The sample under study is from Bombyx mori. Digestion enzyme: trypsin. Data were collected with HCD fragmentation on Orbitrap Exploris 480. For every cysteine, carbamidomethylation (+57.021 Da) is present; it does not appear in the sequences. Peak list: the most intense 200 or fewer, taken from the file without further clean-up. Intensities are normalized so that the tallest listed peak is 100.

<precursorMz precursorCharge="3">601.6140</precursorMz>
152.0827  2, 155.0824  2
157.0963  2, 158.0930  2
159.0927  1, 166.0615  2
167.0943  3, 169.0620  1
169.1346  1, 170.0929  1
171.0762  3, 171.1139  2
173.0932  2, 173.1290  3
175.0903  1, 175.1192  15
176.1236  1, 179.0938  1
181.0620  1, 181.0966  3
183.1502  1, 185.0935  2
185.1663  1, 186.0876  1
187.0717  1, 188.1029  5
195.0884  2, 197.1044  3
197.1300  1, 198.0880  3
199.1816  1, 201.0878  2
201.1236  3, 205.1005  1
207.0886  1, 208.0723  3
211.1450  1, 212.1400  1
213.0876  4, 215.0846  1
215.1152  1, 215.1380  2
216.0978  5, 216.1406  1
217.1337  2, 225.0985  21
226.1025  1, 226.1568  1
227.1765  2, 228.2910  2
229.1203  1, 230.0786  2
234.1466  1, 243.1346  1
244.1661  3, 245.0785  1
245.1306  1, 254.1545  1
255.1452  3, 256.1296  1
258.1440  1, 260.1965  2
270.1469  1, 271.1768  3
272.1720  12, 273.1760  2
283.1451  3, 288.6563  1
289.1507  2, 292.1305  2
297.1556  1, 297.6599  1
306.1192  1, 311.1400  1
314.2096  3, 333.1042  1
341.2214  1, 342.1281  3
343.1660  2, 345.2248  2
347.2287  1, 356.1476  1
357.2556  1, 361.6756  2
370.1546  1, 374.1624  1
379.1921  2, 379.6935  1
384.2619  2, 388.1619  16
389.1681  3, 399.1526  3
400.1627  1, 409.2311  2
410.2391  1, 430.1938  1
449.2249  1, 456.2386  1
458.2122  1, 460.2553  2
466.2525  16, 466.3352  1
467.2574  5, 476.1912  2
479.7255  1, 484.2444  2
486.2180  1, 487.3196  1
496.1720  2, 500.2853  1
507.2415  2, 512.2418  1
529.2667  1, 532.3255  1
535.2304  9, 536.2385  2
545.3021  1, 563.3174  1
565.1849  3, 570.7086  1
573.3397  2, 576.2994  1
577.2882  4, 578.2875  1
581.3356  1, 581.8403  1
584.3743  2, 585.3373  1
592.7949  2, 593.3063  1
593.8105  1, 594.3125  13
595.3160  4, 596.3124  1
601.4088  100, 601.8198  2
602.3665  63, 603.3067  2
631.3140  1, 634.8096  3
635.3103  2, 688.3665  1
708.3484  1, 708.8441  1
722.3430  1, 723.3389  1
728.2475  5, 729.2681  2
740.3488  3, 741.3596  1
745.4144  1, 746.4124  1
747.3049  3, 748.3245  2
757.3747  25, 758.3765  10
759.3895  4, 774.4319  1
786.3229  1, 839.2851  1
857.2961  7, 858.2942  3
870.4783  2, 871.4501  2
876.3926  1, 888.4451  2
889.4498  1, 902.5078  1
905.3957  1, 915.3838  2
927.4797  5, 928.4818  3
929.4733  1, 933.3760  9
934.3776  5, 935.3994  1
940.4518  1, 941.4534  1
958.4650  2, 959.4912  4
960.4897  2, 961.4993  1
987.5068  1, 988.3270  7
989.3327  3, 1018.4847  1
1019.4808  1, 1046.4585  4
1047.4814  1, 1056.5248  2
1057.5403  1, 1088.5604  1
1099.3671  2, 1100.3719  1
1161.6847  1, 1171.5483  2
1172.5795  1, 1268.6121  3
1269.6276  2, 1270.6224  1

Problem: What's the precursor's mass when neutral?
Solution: 1801.820 Da, the result of (m/z minus 1.00728) times 3.

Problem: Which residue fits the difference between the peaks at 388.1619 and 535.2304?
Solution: The two peaks differ by 147.0685; this matches phenylalanine (F), residue mass 147.0684.

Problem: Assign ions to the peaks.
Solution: y1 (175.12), y2 (272.17), y3 (409.23), y4 (466.25), y5 (594.31), y5 2+ (297.66), y6 (757.37), y6 2+ (379.19), y8 (927.48), y9 (1056.52), y10 (1171.55), y11 (1268.61), y11 2+ (634.81), b2 (225.10), b3 (388.16), b4 (535.23), b6 (747.30), b6 2+ (374.16), b8 (933.38), b9 (1046.46), y1-NH3 (158.09), y2-NH3 (255.15), y4-NH3 (449.22), y5-NH3 (577.29), y6-NH3 (740.35), b2-H2O (207.09), b3-H2O (370.15), a2 (197.10), int(GH-CO) (167.09), int(EG-H2O) (169.06), int(GI) (171.11), int(PD-CO) (185.09), int(QG) (186.09), int(EG) (187.07), int(GH) (195.09), int(PD) (213.09), int(FP-CO) (217.13), int(DE) (245.08), int(FP) (245.13), int(YF-CO) (283.15), int(YQ) (292.13), int(YF) (311.14), int(PDE) (342.13), int(PDEG) (399.15), y1 isotope (176.12), b2 isotope (226.10), y2 isotope (273.18), y6 2+ isotope (379.69), b3 isotope (389.17), y4 isotope (467.26), b4 isotope (536.24), y5-NH3 isotope (578.29), y5 isotope (595.32), y11 2+ isotope (635.31), y6 isotope (758.38), y8 isotope (928.48), b8 isotope (934.38)

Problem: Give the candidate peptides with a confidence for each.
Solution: SHYFPDEGIYQGHPR, 99%

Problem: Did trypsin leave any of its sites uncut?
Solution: None present.